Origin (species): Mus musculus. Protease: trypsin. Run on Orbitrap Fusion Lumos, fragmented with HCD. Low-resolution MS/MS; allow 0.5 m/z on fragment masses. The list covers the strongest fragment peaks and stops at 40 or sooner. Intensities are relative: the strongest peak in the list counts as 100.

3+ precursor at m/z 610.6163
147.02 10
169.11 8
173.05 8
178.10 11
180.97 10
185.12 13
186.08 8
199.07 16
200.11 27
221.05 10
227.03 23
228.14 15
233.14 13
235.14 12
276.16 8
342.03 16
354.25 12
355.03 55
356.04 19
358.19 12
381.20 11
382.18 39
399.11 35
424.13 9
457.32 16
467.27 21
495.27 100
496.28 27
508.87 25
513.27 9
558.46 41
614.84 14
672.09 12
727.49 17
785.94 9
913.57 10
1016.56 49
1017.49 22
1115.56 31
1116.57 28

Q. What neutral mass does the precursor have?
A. First m/z − 1.00728, then × 3: 1828.827 Da.

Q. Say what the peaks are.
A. 147.02 -> y1+ +K | 727.49 -> y6+ | 913.57 -> y8+ +SV | 457.32 -> y8++ | 1016.56 -> y9+ +C | 508.87 -> y9++ | 1115.56 -> y10+ +V | 558.46 -> y10++ | 614.84 -> y11++ +I | 672.09 -> y12++ +N | 785.94 -> b15++ | 227.03 -> b2-H2O+ | 342.03 -> b3-H2O+ | 399.11 -> b4-H2O+ or b8-H2O++ | 1017.49 -> y9+ M+1

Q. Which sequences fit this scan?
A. {"EDDGANIVCSVNHESLK": "99%"}

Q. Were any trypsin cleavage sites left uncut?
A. The peptide contains none.

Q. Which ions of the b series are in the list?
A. b15.